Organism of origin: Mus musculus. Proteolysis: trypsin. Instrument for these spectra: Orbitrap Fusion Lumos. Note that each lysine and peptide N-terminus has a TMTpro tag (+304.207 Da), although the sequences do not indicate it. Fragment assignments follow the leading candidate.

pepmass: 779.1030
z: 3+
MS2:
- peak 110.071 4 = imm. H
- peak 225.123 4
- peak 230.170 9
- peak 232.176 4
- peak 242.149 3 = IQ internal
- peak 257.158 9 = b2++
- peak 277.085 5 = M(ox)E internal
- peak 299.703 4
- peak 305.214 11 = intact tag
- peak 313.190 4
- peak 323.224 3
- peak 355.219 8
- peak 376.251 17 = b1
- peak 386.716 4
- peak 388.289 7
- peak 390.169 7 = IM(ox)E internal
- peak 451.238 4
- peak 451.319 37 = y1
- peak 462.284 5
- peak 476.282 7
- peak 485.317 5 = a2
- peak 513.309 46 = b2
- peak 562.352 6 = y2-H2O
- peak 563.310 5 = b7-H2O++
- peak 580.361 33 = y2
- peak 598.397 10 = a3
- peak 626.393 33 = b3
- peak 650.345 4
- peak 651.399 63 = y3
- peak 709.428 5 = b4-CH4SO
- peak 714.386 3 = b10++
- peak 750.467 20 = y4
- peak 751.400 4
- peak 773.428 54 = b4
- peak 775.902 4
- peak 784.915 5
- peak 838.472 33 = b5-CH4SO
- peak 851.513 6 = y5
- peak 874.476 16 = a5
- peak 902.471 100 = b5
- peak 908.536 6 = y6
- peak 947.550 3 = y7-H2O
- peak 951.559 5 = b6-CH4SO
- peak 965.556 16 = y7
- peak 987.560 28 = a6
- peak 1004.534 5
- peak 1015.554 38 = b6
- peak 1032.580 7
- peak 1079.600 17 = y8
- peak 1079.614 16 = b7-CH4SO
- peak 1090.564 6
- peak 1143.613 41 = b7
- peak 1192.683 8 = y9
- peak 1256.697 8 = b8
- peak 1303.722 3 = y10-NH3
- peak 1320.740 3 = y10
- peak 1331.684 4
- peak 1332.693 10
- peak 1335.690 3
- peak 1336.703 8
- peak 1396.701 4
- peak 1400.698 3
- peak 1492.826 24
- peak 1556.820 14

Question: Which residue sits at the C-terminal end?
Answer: The residue is lysine (K).

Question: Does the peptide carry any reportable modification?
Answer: Yes, record oxidation on M4.

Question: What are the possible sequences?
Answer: AHIM(ox)EIQLNGGTVAEK, very high

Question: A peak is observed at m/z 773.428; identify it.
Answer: m/z 773.428 is labelled b4, which refers to the first 4 residues (AHIM), charge 1+.